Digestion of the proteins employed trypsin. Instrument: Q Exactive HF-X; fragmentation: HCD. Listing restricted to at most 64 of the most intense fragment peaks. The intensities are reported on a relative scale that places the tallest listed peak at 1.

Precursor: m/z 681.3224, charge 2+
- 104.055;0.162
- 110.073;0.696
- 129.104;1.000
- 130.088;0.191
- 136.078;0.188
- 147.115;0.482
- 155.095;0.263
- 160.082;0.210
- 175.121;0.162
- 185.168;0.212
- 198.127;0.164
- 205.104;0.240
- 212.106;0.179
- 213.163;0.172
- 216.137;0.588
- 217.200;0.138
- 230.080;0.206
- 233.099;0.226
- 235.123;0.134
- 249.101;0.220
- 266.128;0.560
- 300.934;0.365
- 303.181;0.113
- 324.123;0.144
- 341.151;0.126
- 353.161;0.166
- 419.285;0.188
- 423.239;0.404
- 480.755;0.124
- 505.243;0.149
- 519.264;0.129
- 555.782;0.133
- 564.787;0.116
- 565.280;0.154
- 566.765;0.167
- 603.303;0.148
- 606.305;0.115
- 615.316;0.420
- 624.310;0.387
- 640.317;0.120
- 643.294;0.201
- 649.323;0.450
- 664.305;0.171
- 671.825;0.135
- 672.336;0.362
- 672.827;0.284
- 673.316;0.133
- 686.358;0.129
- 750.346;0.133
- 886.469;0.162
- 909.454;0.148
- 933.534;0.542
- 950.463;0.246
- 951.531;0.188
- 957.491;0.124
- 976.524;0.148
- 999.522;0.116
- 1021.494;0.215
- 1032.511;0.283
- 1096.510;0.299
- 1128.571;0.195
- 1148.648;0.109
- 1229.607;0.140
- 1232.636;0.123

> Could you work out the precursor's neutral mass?
Neutral mass: 1360.630 Da; formula: (m/z − 1.00728) × 2.

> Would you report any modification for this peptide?
Yes. Modification list: oxidation on M7.

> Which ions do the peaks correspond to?
- 175.12: y1
- 303.18: y2
- 603.30: y4
- 750.35: y5
- 950.46: y7
- 1021.49: y8
- 624.31: y10++
- 212.11: b2
- 341.15: b3
- 886.47: y7-CH4SO
- 566.77: y9-H2O++
- 324.12: b3-NH3
- 649.32: parent-CH4SO++
- 104.06: M immonium
- 110.07: H immonium
- 136.08: Y immonium

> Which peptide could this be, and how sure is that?
NPEASLM[+15.9949]YHQR
Estimated confidence: 0.90

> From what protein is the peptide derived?
YfcC family protein (MX635_04535, A0AAW8R9T3, Carnobacterium divergens), residues 218 to 228; number of other genes with the same peptide: 1.

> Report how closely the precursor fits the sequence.
Using the theoretical m/z of 681.3170, one obtains an error of +8.0 ppm.